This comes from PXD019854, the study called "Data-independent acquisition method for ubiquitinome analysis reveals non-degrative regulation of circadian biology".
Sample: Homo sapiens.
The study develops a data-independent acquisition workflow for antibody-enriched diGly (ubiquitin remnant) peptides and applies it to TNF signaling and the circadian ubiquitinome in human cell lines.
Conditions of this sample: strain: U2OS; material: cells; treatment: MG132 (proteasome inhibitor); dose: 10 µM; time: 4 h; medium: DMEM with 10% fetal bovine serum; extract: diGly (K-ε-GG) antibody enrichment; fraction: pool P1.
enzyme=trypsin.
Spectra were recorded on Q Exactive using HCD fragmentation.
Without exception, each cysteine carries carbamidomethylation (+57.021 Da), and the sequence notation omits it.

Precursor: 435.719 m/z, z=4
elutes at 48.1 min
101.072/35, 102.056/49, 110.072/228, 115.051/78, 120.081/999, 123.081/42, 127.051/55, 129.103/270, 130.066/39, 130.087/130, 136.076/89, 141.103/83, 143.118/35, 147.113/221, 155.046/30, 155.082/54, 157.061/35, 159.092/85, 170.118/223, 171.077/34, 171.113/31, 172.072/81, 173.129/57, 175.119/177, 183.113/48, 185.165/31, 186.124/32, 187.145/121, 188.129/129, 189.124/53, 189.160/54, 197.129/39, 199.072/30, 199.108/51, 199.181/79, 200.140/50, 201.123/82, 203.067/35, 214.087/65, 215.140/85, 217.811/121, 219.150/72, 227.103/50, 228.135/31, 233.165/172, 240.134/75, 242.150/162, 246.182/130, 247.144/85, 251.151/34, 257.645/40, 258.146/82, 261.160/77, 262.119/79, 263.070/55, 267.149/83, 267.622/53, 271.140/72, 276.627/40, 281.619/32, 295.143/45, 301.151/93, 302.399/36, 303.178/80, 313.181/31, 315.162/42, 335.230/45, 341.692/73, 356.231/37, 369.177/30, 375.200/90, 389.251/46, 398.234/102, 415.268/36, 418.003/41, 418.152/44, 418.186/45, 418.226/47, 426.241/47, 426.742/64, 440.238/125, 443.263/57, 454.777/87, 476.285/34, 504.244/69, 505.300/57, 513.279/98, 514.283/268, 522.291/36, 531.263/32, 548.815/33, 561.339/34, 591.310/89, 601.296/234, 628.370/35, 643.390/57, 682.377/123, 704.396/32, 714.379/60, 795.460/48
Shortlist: {"FFM(+15.99)DSSTLIK(+114.04)HQR": "99%"}
Modified residues: oxidation on M3 and a diglycine remnant of ubiquitin on K10 | Molecular formula: C76H118N22O23S | Theoretical neutral mass: 1738.8461 Da | Bond coverage: 9 of 12 | Organism: Homo sapiens | Neutral mass: 1738.847 Da
Annotated peaks:
  120.081 immonium F
  110.072 immonium H
  175.119 y1
  440.238 y3
  682.377 y4
  398.234 y5(2+)
  454.777 y6(2+)
  267.149 a2
  303.178 y2
  341.692 y4(2+)
  505.300 y7(2+)
  795.460 y5
  295.143 b2
  101.072 immonium Q
  548.815 y8(2+)